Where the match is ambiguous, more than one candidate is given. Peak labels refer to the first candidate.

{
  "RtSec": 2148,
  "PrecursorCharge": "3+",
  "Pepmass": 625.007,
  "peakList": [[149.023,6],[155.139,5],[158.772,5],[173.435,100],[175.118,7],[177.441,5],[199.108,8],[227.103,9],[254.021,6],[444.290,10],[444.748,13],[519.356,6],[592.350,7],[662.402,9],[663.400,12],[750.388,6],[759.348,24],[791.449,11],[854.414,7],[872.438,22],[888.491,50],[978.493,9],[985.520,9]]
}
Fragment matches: 888.491 (y8+); 759.348 (b7+); 872.438 (b8+); 444.748 (y8++); 791.449 (y7+); 444.290 (y4+); 227.103 (int. PE); 662.402 (y6+); 985.520 (b9+); 199.108 (int. PE-CO); 854.414 (b8-H2O+); 175.118 (y1+)
Sequences that fit:
1) KGETLDDILPEAFAVVR (highly likely, 90%)
Elemental formula: C84H137N21O27
Calculated mass: 1871.9993 Da
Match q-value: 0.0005
Source protein: Protein translocase subunit SecA 2 (secA2, Q183M9)
Residues: 54-70
Precursor neutral mass: 1871.999 Da

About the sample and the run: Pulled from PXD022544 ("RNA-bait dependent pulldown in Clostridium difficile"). Taxonomy: Clostridioides difficile 630. Recorded for this sample: strain: 630; material: cell lysate; extract: RNA-bait pull-down eluate (streptavidin beads). Cleaved with trypsin. Instrument = Orbitrap Fusion; fragmentation = HCD.